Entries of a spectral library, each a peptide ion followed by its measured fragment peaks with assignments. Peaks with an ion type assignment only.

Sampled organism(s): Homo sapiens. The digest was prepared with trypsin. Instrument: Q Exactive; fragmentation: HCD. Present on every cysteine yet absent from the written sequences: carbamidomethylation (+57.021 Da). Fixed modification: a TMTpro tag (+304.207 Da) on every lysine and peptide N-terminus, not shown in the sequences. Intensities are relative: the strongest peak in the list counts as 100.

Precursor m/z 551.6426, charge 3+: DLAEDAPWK
  102.0553 (23.34) = imm. E
  159.0915 (16.09) = imm. W
  201.0868 (7.87) = int(AE)
  227.0660 (14.31) = int(ED-H2O)
  245.0766 (9.67) = int(ED)
  256.1442 (23.67) = int(PW-CO)
  284.1390 (10.58) = int(PW)
  305.2139 (11.38) = whole tag
  310.6894 (8.69) = y2-NH3^2+
  316.1133 (5.11) = int(AED)
  367.7293 (20.56) = y3^2+
  420.2410 (60.94) = b1
  451.3195 (100.00) = y1
  505.3299 (9.17) = a2
  533.3250 (74.46) = b2
  576.3674 (7.60) = a3
  604.3619 (66.41) = b3
  637.3986 (72.31) = y2
  705.4097 (3.41) = a4
  733.4028 (17.70) = b4
  734.4547 (25.15) = y3
  848.4314 (62.45) = b5
  919.4683 (8.90) = b6
Assignment confidence: very strong

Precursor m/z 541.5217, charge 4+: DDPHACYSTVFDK
  110.0716 (18.08) = imm. H
  120.0810 (94.58) = imm. F
  136.0757 (11.74) = imm. Y
  207.1239 (4.29) = int(PH-CO)
  232.0750 (4.15) = int(AC)
  235.1187 (23.77) = int(PH)
  305.2141 (7.51) = whole tag
  306.1559 (6.54) = int(PHA)
  385.1934 (17.35) = b4^2+
  420.2410 (5.97) = b1
  420.7121 (9.71) = b5^2+
  451.3198 (41.11) = y1
  466.1866 (9.75) = int(PHAC)
  500.7273 (13.10) = b6^2+
  535.2681 (100.00) = b2
  566.3466 (34.89) = y2
  616.7697 (3.33) = b8-H2O^2+
  629.2499 (4.74) = int(PHACY)
  632.3207 (12.98) = b3
  713.4150 (11.30) = y3
  769.3793 (5.34) = b4
Assignment confidence: very strong

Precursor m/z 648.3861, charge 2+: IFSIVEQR
  112.0874 (12.13) = imm. R-NH3
  120.0811 (27.57) = imm. F
  158.0926 (16.86) = y1-NH3
  175.1192 (63.24) = y1
  201.1236 (10.59) = int(SI)
  229.1188 (11.06) = int(VE)
  286.1510 (23.95) = y2-NH3
  303.1776 (100.00) = y2
  305.2145 (41.84) = whole tag
  390.3040 (39.04) = a1
  418.2990 (90.81) = b1
  565.3687 (18.06) = b2
  634.3895 (15.02) = b3-H2O
  652.3998 (34.96) = b3
  731.4048 (10.86) = y6
  765.4838 (24.32) = b4
  864.5518 (10.69) = b5
  878.4731 (25.09) = y7
Assignment confidence: very strong

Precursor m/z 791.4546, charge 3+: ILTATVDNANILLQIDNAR
  101.0715 (8.61) = imm. Q
  158.0926 (9.10) = y1-NH3
  175.1192 (23.97) = y1
  186.0876 (16.93) = int(NA)
  230.0774 (17.30) = int(DN)
  246.1564 (10.36) = y2
  301.1143 (8.42) = int(DNA)
  305.2147 (9.26) = whole tag
  343.1747 (8.11) = y3-NH3
  360.1993 (100.00) = y3
  390.3040 (10.91) = a1
  418.2990 (34.89) = b1
  458.1996 (10.71) = y4-NH3
  475.2267 (54.20) = y4
  531.3832 (35.06) = b2
  588.3107 (21.45) = y5
  614.4208 (11.98) = b3-H2O
  632.4308 (31.10) = b3
  685.4576 (8.18) = b4-H2O
  703.4684 (38.70) = b4
  716.3671 (18.36) = y6
  786.5056 (32.37) = b5-H2O
  804.5161 (33.47) = b5
  829.4538 (30.05) = y7
  885.5742 (8.91) = b6-H2O
  942.5382 (30.62) = y8
  1018.6115 (15.32) = b7
  1169.6666 (9.31) = y10
Assignment confidence: very strong

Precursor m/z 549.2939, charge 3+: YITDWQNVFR
  101.0715 (6.42) = imm. Q
  120.0811 (24.40) = imm. F
  136.0758 (4.17) = imm. Y
  158.0927 (7.49) = y1-NH3
  159.0919 (100.00) = imm. W
  175.1192 (29.77) = y1
  186.1240 (9.88) = int(NV-CO)
  214.1189 (4.16) = int(NV)
  243.1092 (6.45) = int(QN)
  305.1609 (15.19) = y2-NH3
  305.2145 (14.20) = whole tag
  322.1875 (15.03) = y2
  421.2563 (9.29) = y3
  440.2834 (23.62) = a1
  468.2783 (79.80) = b1
  518.2722 (6.42) = y4-NH3
  535.2994 (32.10) = y4
  553.3676 (5.12) = a2
  581.3625 (22.84) = b2
  646.3307 (17.79) = y5-NH3
  663.3576 (22.38) = y5
  682.4089 (5.82) = b3
  797.4376 (30.32) = b4
  849.4370 (9.79) = y6
  964.4639 (5.27) = y7
Assignment confidence: very strong